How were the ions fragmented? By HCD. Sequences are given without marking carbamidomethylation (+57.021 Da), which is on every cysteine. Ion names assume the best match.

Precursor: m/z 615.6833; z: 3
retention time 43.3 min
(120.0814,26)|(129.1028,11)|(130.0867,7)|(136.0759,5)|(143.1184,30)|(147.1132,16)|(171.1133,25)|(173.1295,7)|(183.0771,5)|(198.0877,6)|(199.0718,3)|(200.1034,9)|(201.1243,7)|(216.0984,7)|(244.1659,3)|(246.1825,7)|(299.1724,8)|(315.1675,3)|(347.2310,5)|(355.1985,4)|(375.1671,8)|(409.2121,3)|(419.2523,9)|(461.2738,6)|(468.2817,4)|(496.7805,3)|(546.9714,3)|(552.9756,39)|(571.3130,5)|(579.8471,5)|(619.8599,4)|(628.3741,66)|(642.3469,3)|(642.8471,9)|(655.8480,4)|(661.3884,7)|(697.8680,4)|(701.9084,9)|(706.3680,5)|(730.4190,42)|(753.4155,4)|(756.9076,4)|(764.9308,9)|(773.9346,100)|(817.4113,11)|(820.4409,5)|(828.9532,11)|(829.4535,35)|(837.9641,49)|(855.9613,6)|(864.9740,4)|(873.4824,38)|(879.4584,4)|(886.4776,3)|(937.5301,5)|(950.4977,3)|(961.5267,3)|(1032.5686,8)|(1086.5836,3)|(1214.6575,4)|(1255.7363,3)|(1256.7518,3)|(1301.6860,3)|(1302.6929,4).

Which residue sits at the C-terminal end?
K, lysine.

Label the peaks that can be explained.
147.1132 [y1], 246.1825 [y2], 347.2310 [y3], 461.2738 [y4], 661.3884 [y6], 579.8471 [y10(2+)], 1255.7363 [y11], 628.3741 [y11(2+)], 701.9084 [y12(2+)], 730.4190 [y13(2+)], 773.9346 [y14(2+)], 837.9641 [y15(2+)], 873.4824 [y16(2+)], 171.1133 [b2], 299.1724 [b3], 129.1028 [y1-18], 130.0867 [y1-17], 619.8599 [y11-17(2+)], 764.9308 [y14-18(2+)], 828.9532 [y15-18(2+)], 829.4535 [y15-17(2+)], 864.9740 [y16-17(2+)], 143.1184 [a2], 173.1295 [internal-SI-28], 198.0877 [internal-QS-18], 200.1034 [internal-AQ], 201.1243 [internal-SI], 216.0984 [internal-QS], 315.1675 [internal-SIN], 120.0814 [immonium F]

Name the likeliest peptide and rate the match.
VAQSGFPLRVESINTVK
Confidence: confident, 99%

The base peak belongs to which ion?
Ion y14(2+) is the peak at m/z 773.9346: the last 14 residues (SGFPLRVESINTVK), charge 2+.

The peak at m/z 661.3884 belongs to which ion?
The signal at m/z 661.3884 is annotated y6: the last 6 residues (SINTVK), charge 1+.

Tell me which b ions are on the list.
b2 and b3.